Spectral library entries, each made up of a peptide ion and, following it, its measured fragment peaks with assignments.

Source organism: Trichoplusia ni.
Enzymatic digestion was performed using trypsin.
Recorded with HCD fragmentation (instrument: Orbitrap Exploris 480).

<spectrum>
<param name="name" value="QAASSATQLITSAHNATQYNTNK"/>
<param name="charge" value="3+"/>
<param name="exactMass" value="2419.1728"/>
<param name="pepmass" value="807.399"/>
<masses>123.4214 129.1030 131.0824 136.0767 147.1139 154.0987 155.0825 157.0623 159.0777 172.1093 182.0936 183.0781 200.1037 216.0991 226.1199 228.0993 230.1148 234.1353 244.1300 254.1151 254.1320 261.1581 271.1423 301.1521 313.1535 323.1381 340.1648 341.1484 343.1999 362.2056 392.1601 410.1708 414.2368 420.7163 424.5674 428.2907 452.2166 476.2484 478.6368 481.2099 568.0580 582.2599 595.7831 599.4609 639.3146 641.3276 659.3440 661.3497 674.8192 675.3227 725.3437 727.3450 732.3721 732.8708 767.3729 768.3828 772.8782 781.8912 782.3903 790.3809 795.7236 796.0643 801.3980 801.7319 818.9134 830.4222 838.4316 840.4269 868.4232 882.9433 893.9468 902.4610 939.4583 944.4825 952.9839 953.4869 967.4825 978.4996 988.5031 989.0062 1032.0182 1053.5013 1067.0277 1075.5361 1076.5389 1103.0483 1106.7214 1111.0597 1190.5627 1261.6057 1331.6385 1348.6365 1349.6570 1431.6815 1432.6655 1449.6764 1545.7554 1562.7772 1675.8503 1912.7350</masses>
<heights>110 740 189 245 209 333 689 121 202 974 603 307 948 121 505 213 458 111 139 662 134 340 628 192 246 186 198 439 219 350 354 323 134 196 120 319 113 359 127 147 117 189 273 112 334 141 171 149 203 203 449 320 163 243 193 235 122 386 437 192 143 238 538 1000 153 140 458 309 346 155 189 180 280 146 485 713 133 142 198 268 420 558 194 229 246 166 128 384 691 274 151 348 134 152 261 957 152 438 251 142</heights>
<label>"" "y1-H2O" "y2++" "Imm-Y" "y1" "" "" "" "AS internal" "a2" "b2-H2O" "b2-NH3" "b2" "NT internal" "" "" "y4-NH3++" "" "y2-NH3" "b3-NH3" "" "y2" "b3" "ATQ internal" "" "" "b4-H2O" "b4-NH3" "TQL internal" "y3" "" "" "ATQL internal" "" "" "" "" "y4" "" "" "" "" "y10++" "" "y5" "" "" "" "y12++" "y12++ 13C" "y13++" "b8-H2O" "b15-H2O++" "b15-NH3++" "y6" "b16-NH3++" "y14-H2O++" "y14++" "y14++ 13C" "" "" "" "precursor-H2O+++" "precursor-NH3+++" "b17-NH3++" "" "y15++" "b9-H2O" "y7" "b18-NH3++" "y16-NH3++" "y16++" "y8" "" "y17++" "y17++ 13C" "" "" "y18++" "y18++ 13C" "y19++" "y9" "y20-NH3++" "y20++" "" "" "" "y21++" "y10" "y11" "" "y12" "" "y13-H2O" "y13-NH3" "y13" "y14-NH3" "y14" "y15" ""</label>
</spectrum>
Chance of being right: 99%

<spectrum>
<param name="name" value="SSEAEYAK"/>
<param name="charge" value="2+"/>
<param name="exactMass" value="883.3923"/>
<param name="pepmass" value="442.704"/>
<masses>123.8025 126.0558 129.0667 129.1031 130.0508 130.0871 136.0765 139.0513 139.5788 147.0773 147.1137 154.0512 155.0827 157.0618 171.0777 173.0938 175.0724 183.0773 183.1143 189.0881 199.0722 200.1400 201.0881 201.1250 207.1142 209.1057 217.0832 218.1511 227.0677 235.1091 240.0986 247.1095 253.1199 258.1098 265.1205 268.0943 270.1110 272.1265 275.1046 284.1263 286.1050 288.1212 293.1143 304.1161 312.1212 317.2199 319.1314 330.1310 346.1427 356.1462 357.1435 360.6652 364.1521 366.6662 371.2442 381.1467 381.1823 381.2149 389.1687 390.1855 392.1479 395.1785 399.1534 401.1692 404.1818 407.1964 417.1653 424.6955 427.1498 429.1778 432.2468 433.7013 435.1877 447.1903 465.2022 475.1862 492.2485 493.1962 510.2584 513.6487 519.2114 536.2409 552.2333 562.2192 564.2354 577.1979 581.2964 692.3287 692.3986 710.3395 779.3610 797.3728 807.3571</masses>
<heights>13 31 399 289 27 169 330 14 14 1000 401 59 45 262 59 41 491 79 14 223 127 68 194 13 25 14 183 475 30 35 19 26 18 27 32 24 23 27 17 22 178 50 70 42 107 18 15 206 20 16 33 22 206 36 15 21 34 517 16 32 28 18 41 25 17 18 35 26 18 23 17 20 66 22 49 62 98 33 263 16 17 16 20 17 50 16 816 258 20 636 62 269 44</heights>
<label>"" "" "" "y1-H2O" "" "y1-NH3" "Imm-Y" "" "" "a2" "y1" "" "" "b2-H2O" "" "EA-CO internal" "b2" "EA-H2O internal" "" "SE-CO internal" "SE-H2O internal" "y2-H2O" "EA internal" "y2-NH3" "YA-CO internal" "" "SE internal" "y2" "" "YA internal" "" "" "" "" "EY-CO internal" "" "SEA-H2O internal" "" "EY-H2O internal" "" "b3-H2O" "SEA internal" "EY internal" "b3" "EAE-H2O internal" "" "" "EAE internal" "AEY-H2O internal" "" "b4-H2O" "" "AEY internal" "" "" "" "" "y3" "" "y7-H2O++" "" "" "" "" "" "" "SEAE internal" "" "" "" "" "precursor-H2O++" "AEYA internal" "" "" "" "y4-H2O" "EAEY internal" "y4" "" "" "" "" "" "" "" "y5" "y6-H2O" "" "y6" "y7-H2O" "y7" ""</label>
</spectrum>
Chance of being right: 99%